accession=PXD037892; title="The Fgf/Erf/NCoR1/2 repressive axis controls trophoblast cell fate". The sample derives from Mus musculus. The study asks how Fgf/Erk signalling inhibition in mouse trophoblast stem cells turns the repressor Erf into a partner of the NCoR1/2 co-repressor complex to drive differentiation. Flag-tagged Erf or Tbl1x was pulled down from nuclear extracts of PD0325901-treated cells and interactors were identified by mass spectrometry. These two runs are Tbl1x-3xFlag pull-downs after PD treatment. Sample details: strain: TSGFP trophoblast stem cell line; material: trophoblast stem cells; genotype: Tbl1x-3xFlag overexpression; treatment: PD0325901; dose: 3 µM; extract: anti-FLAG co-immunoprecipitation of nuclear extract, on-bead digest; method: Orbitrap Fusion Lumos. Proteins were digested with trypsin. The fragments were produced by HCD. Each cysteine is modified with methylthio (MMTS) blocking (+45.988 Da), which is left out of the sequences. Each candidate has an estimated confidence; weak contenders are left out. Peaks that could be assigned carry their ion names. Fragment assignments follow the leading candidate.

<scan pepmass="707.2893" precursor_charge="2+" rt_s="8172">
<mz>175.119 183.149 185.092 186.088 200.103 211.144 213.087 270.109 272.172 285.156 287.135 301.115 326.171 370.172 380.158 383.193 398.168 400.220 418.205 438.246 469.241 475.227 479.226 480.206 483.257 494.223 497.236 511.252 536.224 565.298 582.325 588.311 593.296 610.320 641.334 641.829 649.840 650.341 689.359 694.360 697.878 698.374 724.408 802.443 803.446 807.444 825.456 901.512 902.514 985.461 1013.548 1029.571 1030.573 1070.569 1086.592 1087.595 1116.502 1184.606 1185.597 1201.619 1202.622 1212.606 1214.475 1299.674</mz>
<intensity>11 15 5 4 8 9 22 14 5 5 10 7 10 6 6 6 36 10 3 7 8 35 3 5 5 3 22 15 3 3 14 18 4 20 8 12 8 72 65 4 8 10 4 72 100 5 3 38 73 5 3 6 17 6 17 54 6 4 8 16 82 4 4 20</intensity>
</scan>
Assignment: none found